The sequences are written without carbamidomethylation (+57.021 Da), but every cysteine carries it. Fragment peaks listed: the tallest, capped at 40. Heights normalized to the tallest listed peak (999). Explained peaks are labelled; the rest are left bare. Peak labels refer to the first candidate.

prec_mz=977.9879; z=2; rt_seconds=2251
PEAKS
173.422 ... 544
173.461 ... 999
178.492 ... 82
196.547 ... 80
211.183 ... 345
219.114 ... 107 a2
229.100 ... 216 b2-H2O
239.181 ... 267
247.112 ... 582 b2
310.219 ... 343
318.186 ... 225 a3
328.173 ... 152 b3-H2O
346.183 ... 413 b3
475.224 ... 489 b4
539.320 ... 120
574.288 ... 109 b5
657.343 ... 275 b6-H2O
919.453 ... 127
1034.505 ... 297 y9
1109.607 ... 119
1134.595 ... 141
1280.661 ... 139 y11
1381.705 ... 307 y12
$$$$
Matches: {"[Acetyl]-FGVEVTFVDTSNLEEVK": "40%"}

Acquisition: Organism(s): Fusobacterium nucleatum subsp. nucleatum ATCC 23726. The study maps the RNA landscape of Fusobacterium nucleatum and tests the regulatory sRNA FoxI by proteomics. Total protein or outer membrane fractions were analysed from bacteria carrying an empty vector, a FoxI overexpression plasmid, or a plasmid expressing the mutant FoxI-3C, with a gel region of interest analysed. Conditions of this sample: strain: ATCC 23726. The protease here was trypsin. The mass spectrometer used was Orbitrap Fusion, with HCD as the fragmentation method.